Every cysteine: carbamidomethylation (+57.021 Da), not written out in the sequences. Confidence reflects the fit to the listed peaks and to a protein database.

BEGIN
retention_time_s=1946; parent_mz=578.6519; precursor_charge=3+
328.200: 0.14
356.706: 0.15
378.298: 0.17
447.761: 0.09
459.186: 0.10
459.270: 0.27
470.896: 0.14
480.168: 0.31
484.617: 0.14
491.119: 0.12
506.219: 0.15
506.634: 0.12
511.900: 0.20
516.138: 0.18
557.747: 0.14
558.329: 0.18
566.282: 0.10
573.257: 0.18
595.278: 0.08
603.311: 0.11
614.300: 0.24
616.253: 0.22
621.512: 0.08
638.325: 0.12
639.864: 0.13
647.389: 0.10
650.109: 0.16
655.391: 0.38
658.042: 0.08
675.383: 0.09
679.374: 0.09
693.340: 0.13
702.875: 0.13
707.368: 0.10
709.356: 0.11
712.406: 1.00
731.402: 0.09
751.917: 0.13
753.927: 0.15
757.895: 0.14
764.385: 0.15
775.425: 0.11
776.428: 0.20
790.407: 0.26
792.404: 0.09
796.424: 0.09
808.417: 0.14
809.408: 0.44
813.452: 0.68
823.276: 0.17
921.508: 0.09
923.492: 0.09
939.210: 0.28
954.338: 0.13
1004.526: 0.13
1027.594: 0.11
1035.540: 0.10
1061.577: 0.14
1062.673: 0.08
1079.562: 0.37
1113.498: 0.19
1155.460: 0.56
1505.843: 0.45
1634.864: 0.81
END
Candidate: VELDHLTITGPVNLGR
How sure: secure, 99%
Close rivals: none close
Molecular formula: C76H128N22O24
Monoisotopic mass: 1732.9472 Da
Mass error: -7.7 ppm
Backbone bonds with an ion: 10 of 15
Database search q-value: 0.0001
Protein: UTP--glucose-1-phosphate uridylyltransferase (PDIGIT_LOCUS7501, A0A9W4UDY4)
Species: Periconia digitata
Termini: one end was not made by the enzyme
Identified fragments:
* 328.200 = y6^2
* 356.706 = y7^2
* 459.270 = y4
* 558.329 = y5
* 655.391 = y6
* 679.374 = a6
* 707.368 = b6
* 712.406 = y7
* 751.917 = b14^2
* 790.407 = b7-H2O
* 796.424 = y8-NH3
* 808.417 = b7
* 813.452 = y8
* 921.508 = b8
* 1004.526 = b9-H2O
* 1027.594 = y10
* 1061.577 = b10-H2O
* 1079.562 = b10
* 1505.843 = y14
* 1634.864 = y15

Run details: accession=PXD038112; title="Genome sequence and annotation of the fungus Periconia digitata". This one is from Periconia digitata. Experimental condition: strain: Y3 (CNCM I-4278); material: mycelium. Digestion protease: trypsin. Instrument for these spectra: timsTOF Pro.